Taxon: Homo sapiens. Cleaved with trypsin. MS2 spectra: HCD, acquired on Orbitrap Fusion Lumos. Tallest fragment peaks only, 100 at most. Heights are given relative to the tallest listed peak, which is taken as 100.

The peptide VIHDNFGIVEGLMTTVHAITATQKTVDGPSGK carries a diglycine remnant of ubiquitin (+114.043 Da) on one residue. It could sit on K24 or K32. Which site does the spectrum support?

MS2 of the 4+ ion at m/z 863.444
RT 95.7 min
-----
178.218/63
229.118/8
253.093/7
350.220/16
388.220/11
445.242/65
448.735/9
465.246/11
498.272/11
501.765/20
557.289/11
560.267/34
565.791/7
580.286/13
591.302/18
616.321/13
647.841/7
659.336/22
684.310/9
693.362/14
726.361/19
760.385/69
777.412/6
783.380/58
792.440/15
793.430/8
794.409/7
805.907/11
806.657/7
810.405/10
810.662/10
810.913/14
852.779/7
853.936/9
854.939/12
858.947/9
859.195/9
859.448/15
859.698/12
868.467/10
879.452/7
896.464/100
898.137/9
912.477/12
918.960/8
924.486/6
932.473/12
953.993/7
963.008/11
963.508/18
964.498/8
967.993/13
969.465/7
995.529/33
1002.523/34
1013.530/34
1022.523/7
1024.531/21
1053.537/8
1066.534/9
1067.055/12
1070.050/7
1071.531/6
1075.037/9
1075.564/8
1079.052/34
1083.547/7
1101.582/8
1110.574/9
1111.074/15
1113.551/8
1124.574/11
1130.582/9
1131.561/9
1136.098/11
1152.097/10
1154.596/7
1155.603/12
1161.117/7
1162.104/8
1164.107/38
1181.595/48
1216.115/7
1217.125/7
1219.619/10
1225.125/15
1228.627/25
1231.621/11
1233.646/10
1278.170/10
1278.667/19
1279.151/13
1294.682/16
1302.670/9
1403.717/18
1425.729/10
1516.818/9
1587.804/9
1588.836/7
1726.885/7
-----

y5 at 445.242, y6 at 560.267 and y8 at 760.385: consistent with K24, not with K32. Site assignment: K24 (VIHDNFGIVEGLMTTVHAITATQK(gg)TVDGPSGK).

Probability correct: 99%
Fragment ions:
896.464,b8
760.385,y8
445.242,y5
783.380,b7
1181.595,b11
1164.107,y22²⁺
1013.530,y19²⁺
560.267,y6
1002.523,y9
1079.052,y20²⁺
995.529,b9
1228.627,y23²⁺
659.336,y7
1024.531,b19²⁺
501.765,y9²⁺
1278.667,y24²⁺ isotope
726.361,b6
963.508,y18²⁺ isotope
591.302,b11²⁺
1403.717,y13
1294.682,b12
350.220,b3
1111.074,b21²⁺ isotope
859.448,precursor-NH3⁴⁺ isotope
1225.125,b23²⁺
693.362,y13-H2O²⁺
810.913,y30⁴⁺ 2nd isotope
967.993,b18²⁺
616.321,y11²⁺
854.939,b16-H2O²⁺
912.477,y17²⁺
859.698,precursor-NH3⁴⁺ 2nd isotope
932.473,b17²⁺
1155.603,y22-NH3²⁺
465.246,b4
498.272,b9²⁺
805.907,b15-NH3²⁺
963.008,y18²⁺
1231.621,y11
388.220,y4
1124.574,b10
868.467,a8
810.405,y30⁴⁺
1219.619,y23-H2O²⁺
1278.170,y24²⁺
810.662,y30⁴⁺ isotope
1425.729,b13
1152.097,b22-H2O²⁺
1130.582,y10
858.947,precursor-H2O⁴⁺
1066.534,b20-NH3²⁺
853.936,y16-H2O²⁺
1110.574,b21²⁺
859.195,precursor-NH3⁴⁺
1302.670,y12
448.735,b8²⁺
1101.582,b21-H2O²⁺
1113.551,y10-NH3
229.118,internal VE
964.498,b26³⁺
253.093,internal HD
647.841,b12²⁺
953.993,y18-H2O²⁺
1726.885,b16
565.791,y10²⁺
1070.050,y20-H2O²⁺
1216.115,b23-H2O²⁺